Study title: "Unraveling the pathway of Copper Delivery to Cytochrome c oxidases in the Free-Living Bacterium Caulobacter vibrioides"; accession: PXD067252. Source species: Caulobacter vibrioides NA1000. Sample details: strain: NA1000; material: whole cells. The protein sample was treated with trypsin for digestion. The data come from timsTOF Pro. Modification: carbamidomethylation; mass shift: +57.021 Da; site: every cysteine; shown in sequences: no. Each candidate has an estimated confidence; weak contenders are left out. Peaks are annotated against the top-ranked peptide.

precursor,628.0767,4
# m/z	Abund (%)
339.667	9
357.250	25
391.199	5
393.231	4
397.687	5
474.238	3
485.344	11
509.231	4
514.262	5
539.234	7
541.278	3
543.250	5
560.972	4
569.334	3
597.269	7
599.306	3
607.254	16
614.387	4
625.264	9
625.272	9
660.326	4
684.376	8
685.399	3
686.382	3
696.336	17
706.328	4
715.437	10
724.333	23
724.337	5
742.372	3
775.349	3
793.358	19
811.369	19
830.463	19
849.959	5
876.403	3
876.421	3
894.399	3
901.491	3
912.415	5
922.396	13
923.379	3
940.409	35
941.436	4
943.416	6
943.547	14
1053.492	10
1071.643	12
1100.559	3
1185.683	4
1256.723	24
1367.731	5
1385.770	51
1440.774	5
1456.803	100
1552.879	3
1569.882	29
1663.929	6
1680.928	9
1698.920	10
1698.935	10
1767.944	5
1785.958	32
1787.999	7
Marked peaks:
357.25	y3
391.20	b3
474.24	b4-CH4SO
485.34	y4
597.27	a5
607.25	b5-H2O
614.39	y5
625.26	b5
684.38	y12-H2O^2
696.34	a6
706.33	b6-H2O
715.44	y6
724.33	b6
793.36	b7-H2O
811.37	b7
830.46	y7
849.96	y15^2
912.42	a8
922.40	b8-H2O
923.38	b8-NH3
940.41	b8
943.55	y8
1053.49	b9
1071.64	y9
1185.68	y10
1256.72	y11
1385.77	y12
1456.80	y13
1569.88	y14
1680.93	y15-H2O
1698.92	y15
1767.94	y16-H2O
1785.96	y16
Peptide matches:
1) KFDM[+15.9949]SVSELAEANKLDTEKPLK (0.99)
Modified residues: oxidation on M4 | Elemental formula: C109H181N27O38S | Backbone bonds with an ion: 16 of 21 | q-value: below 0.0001 | Organism: Caulobacter vibrioides | Measured neutral mass: 2508.278 Da | Residues whose order the peaks leave open: K1-D3, M4-S5, P20-K22